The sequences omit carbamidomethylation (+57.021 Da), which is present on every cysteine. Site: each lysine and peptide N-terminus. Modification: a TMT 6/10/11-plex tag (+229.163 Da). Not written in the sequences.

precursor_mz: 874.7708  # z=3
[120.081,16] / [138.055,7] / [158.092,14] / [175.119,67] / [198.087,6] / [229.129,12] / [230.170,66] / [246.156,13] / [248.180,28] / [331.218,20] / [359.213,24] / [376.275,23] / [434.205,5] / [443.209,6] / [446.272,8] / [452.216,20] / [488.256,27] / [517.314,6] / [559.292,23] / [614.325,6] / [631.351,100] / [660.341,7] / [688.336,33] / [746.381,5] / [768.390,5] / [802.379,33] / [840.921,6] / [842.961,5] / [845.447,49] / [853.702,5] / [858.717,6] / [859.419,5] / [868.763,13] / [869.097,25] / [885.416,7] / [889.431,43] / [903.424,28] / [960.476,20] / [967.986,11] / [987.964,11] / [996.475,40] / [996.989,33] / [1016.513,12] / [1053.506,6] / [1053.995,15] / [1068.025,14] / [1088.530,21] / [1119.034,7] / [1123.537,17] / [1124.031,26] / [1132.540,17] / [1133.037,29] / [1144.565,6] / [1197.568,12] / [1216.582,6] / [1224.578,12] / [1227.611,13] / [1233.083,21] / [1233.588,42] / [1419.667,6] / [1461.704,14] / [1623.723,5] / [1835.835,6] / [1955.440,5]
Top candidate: EEAENTLQSFRQDVDNASLAR (confidence 0.99)
Mods: only the fixed ones | Molecular formula: C106[13C]4H177N32[15N]O41 | Mass error: +0.8 ppm | Backbone bonds with an ion: 18 of 20 | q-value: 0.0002 | Protein's organism: Homo sapiens | Measured neutral mass: 2621.291 Da | Residues whose order the peaks leave open: S9-R11
Peak identities: 631.351 y6, 175.119 y1, 230.170 cleaved tag, 845.447 y8, 889.431 b13²⁺, 996.475 b15²⁺, 688.336 b4, 802.379 b5, 1133.037 b18²⁺ iso1, 903.424 b6, 488.256 b2, 1124.031 b18-NH3²⁺, 869.097 p-NH3³⁺, 359.213 b1, 559.292 b3, 1088.530 y10, 960.476 y9, 331.218 a1, 1132.540 b18²⁺, 1123.537 b18-H2O²⁺, 120.081 imm F, 1068.025 y19²⁺, 158.092 y1-NH3, 1461.704 y13-NH3, 868.763 p-H2O³⁺, 246.156 y2, 1227.611 y11-NH3, 229.129 y2-NH3, 1016.513 b7, 987.964 b15-NH3²⁺, 967.986 y17²⁺, 446.272 y4, 660.341 a4, 885.416 b6-H2O, 1144.565 b8, 1053.506 b16²⁺, 614.325 y6-NH3, 517.314 y5, 746.381 y7

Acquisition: Source species: Homo sapiens. Sample conditions: material: lung tissue; clinical group: never-smoker lung adenocarcinoma without EGFR or ALK alteration; extract: tryptic peptides, high-pH reversed-phase fraction, global proteome; fraction: 17. Peptides were generated by digestion with trypsin. Acquisition: HCD on Q Exactive.